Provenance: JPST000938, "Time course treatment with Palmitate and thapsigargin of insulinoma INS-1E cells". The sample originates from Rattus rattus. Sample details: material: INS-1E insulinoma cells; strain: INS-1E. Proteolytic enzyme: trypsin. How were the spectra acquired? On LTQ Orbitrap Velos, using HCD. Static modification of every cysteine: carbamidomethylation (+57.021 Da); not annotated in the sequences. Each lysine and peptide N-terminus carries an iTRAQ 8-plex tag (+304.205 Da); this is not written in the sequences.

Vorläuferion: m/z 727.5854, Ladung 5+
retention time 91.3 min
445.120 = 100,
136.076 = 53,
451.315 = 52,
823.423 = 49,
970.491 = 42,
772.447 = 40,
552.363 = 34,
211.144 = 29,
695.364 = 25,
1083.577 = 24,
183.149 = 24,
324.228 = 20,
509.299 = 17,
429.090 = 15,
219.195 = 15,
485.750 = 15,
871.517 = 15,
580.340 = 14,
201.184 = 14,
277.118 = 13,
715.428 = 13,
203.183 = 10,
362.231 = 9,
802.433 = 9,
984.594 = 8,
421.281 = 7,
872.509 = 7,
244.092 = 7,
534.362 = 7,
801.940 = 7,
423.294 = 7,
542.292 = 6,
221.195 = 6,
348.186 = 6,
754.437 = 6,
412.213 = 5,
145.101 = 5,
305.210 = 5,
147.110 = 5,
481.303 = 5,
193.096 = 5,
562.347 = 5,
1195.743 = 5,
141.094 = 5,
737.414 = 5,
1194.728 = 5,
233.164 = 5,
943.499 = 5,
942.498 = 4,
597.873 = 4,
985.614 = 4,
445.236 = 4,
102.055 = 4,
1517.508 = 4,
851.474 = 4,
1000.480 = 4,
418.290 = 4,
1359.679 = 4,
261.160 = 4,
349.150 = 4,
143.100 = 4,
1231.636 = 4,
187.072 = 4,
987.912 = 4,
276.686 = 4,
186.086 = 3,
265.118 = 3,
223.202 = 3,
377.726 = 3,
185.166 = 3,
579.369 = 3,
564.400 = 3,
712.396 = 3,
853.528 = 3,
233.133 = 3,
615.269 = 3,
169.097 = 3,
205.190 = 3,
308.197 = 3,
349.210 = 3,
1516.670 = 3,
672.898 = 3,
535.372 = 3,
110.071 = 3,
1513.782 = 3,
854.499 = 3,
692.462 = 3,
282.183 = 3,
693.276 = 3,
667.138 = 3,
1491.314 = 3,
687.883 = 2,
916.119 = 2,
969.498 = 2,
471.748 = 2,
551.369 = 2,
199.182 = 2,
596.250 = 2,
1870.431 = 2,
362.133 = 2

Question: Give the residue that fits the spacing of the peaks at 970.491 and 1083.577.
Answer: The match is leucine or isoleucine (L/I): gap 113.086, residue mass 113.084.

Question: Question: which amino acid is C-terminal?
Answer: The residue is lysine (K).

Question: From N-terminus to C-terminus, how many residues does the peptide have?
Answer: Number of residues: 27.

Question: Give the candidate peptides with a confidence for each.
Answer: GFADQFLFEYSSNYGQAPLPLLVGYTK
Assignment confidence: confident

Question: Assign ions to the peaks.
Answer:
| m/z | ion |
|---|---|
| 136.08 | imm. Y |
| 451.32 | y1 |
| 823.42 | b5 |
| 970.49 | b6 |
| 772.45 | y4 |
| 552.36 | y2 |
| 211.14 | int. PL |
| 695.36 | b4 |
| 1083.58 | b7 |
| 183.15 | int. PL-CO |
| 324.23 | int. LPL |
| 509.30 | b2 |
| 871.52 | y5 |
| 580.34 | b3 |
| 277.12 | int. FE |
| 715.43 | y3 |
| 362.23 | b1 |
| 984.59 | y6 |
| 421.28 | int. PLPL |
| 872.51 | y5 M+1 |
| 244.09 | int. DQ |
| 534.36 | y2-H2O |
| 423.29 | int. PLLV |
| 754.44 | y4-H2O |
| 305.21 | cleaved tag |
| 481.30 | a2 |
| 1195.74 | y8 M+1 |
| 1194.73 | y8 |
| 233.16 | int. FL-CO |
| 943.50 | a6 M+1 |
| 942.50 | a6 |
| 597.87 | y8^2 |
| 102.06 | imm. E |
| 1359.68 | b9 |
| 261.16 | int. FL |
| 349.15 | int. YGQ |
| 187.07 | int. AD |
| 276.69 | y2^2 |
| 186.09 | int. GQ |
| 265.12 | int. YT |
| 377.73 | y4-H2O^2 |
| 169.10 | int. AP |
| 308.20 | int. PLP |
| 349.21 | y3-H2O^2 |
| 535.37 | y2-H2O M+1 |
| 854.50 | y5-NH3 |
| 282.18 | int. APL |

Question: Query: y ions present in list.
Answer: y1, y2, y3, y4, y5, y6 and y8.

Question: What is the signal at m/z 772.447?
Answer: The identity of the m/z 772.447 peak is y4: the last 4 residues (GYTK), charge 1+.

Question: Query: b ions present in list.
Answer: b1, b2, b3, b4, b5, b6, b7 and b9.